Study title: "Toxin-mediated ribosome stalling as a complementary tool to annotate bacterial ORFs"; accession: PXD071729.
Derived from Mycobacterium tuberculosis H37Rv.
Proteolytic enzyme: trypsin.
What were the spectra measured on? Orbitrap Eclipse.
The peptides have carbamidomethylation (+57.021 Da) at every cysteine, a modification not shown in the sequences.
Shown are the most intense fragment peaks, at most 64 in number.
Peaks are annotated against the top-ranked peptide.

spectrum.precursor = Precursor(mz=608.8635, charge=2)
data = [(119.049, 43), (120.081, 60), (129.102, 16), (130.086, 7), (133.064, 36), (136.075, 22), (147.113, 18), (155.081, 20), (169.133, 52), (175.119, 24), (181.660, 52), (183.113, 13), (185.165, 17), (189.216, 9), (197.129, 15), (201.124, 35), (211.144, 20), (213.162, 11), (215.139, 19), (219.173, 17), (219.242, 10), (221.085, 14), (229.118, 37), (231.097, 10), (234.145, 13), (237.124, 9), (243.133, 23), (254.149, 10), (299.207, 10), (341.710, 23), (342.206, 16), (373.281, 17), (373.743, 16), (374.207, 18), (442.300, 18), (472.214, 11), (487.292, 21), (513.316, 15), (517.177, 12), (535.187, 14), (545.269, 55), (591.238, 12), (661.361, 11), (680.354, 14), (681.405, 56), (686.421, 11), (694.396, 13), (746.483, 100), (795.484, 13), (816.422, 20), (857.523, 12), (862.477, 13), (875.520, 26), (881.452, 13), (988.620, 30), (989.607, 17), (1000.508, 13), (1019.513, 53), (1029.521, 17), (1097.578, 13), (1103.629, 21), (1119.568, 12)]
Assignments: 129.10 = y1-H2O | 130.09 = y1-NH3 | 136.08 = immonium Y | 147.11 = y1 | 201.12 = a2 | 229.12 = b2 | 342.21 = b3 | 373.28 = y3 | 373.74 = y6²⁺ | 374.21 = internal-PIY | 487.29 = internal-PIYL | 746.48 = y6 | 857.52 = y7-H2O | 875.52 = y7 | 988.62 = y8 | 1103.63 = y9
Candidate: LDIEPIYLLK (prob. 99%)
Monoisotopic mass: 1215.7115 Da; Mass error: +0.8 ppm; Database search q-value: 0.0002; Source protein: Magnesium transport protein CorA (corA, O50455); Protein's organism: Mycobacterium tuberculosis